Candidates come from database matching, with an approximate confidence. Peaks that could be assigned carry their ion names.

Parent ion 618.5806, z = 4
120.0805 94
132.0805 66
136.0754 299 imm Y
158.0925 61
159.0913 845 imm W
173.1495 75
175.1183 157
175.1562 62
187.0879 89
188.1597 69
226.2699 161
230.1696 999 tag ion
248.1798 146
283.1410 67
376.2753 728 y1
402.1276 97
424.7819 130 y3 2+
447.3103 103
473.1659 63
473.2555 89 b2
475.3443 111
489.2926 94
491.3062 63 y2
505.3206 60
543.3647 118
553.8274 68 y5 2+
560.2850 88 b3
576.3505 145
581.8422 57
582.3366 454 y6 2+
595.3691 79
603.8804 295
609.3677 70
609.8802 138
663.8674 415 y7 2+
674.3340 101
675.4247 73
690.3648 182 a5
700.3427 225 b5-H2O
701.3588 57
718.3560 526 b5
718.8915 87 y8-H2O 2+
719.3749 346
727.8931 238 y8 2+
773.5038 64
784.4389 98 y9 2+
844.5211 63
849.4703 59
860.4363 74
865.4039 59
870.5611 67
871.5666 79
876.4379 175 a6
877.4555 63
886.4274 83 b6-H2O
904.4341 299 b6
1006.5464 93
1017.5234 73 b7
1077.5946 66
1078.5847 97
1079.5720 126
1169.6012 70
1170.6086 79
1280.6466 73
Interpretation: [+229.1629]-NESGTWIQYGEEK[+229.1629]DK[+229.1629]
ID confidence: 99%
Next best: nothing close
PTMs: a TMT 6/10/11-plex tag on the N-terminus, a TMT 6/10/11-plex tag on K13 and a TMT 6/10/11-plex tag on K15
Chemical formula: C101[13C]12H174N23[15N]3O35
Precursor error: -0.6 ppm
Share of listed intensity explained: 60%
Bond coverage: 11 of 14
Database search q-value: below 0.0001
Taxon: Homo sapiens
Observed mass: 2470.293 Da

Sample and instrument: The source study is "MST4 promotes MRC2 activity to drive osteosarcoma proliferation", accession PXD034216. In terms of species, the sample is from Homo sapiens. Conditions of this sample: strain: SaOS-2; material: osteosarcoma cells; tmt mix: MST4 overexpression and empty vector control, three replicates each. The digesting enzyme was trypsin. These are HCD spectra acquired on Orbitrap Fusion.